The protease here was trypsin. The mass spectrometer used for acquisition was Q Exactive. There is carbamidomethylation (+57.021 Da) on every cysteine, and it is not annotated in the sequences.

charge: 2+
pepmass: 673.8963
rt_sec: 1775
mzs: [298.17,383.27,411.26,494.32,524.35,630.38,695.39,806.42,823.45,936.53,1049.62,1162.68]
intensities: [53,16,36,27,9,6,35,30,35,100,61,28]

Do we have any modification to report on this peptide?
No modification to report.

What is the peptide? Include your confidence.
  SPLLLQSNPIHK, 0.99

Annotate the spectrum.
ion	m/z
b3	298.17
b4	411.26
b5	524.35
y11^2	630.38
y6	695.39
y7-NH3	806.42
y7	823.45
y8	936.53
y9	1049.62
y10	1162.68